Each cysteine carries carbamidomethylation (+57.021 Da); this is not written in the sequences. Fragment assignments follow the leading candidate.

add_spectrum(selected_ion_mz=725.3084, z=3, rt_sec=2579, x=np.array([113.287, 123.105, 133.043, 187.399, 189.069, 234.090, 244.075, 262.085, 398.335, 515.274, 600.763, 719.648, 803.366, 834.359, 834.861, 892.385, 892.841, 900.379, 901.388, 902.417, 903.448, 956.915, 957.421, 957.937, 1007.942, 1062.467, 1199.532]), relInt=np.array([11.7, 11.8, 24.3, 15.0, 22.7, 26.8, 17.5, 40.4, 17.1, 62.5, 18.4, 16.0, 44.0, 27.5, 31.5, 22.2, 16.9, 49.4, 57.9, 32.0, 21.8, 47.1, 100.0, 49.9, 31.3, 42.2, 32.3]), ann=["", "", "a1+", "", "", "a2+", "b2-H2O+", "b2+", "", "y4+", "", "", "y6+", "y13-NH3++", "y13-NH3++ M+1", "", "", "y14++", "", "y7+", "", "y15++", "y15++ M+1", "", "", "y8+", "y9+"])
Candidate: CTLDQNGWHCVCQPGWR
Assignment confidence: highly likely, 90%
PTMs: only the fixed ones
Chemical formula: C91H132N30O27S3
Theoretical neutral mass: 2172.9040 Da
Precursor mass error: -0.3 ppm
Matched intensity: 65%
Cleavages seen: 7 of 16
Taxon: Homo sapiens
Observed mass: 2172.903 Da
Order taken from the database: C1-T2, D4-W8, C12-Q13, P14-R17

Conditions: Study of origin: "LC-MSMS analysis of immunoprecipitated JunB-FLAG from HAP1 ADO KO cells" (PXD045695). The sample analysed here came from Homo sapiens. Proteolysis: trypsin. These are HCD spectra acquired on Orbitrap Eclipse.